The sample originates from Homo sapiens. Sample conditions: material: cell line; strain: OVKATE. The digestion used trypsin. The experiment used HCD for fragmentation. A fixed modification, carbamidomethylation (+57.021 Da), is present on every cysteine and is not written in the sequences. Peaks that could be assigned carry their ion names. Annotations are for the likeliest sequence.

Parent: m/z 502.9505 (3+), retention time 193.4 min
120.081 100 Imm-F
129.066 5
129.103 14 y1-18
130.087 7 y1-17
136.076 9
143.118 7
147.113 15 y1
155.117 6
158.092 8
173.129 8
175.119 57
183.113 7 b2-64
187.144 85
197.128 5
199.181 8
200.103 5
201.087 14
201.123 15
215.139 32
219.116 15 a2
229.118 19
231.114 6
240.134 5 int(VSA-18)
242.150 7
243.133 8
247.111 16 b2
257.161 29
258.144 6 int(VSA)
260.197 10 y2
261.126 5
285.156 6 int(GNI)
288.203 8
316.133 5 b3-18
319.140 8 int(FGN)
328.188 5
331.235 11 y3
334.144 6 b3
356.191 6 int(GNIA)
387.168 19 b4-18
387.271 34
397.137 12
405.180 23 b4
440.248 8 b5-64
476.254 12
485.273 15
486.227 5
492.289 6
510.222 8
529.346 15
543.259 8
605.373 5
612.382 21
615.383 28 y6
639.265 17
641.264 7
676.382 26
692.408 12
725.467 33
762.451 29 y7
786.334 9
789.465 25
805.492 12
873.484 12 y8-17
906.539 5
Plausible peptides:
1. M[Oxidation]VSAVLQFGNIALK (confidence 99%)
PTMs: oxidation on M1 | Precursor error: +1.4 ppm | Explained intensity: 36% | Species: Homo sapiens | Precursor neutral mass: 1505.830 Da | Order not fixed by the main ion series: M1-V2, V5-Q7, G9-I11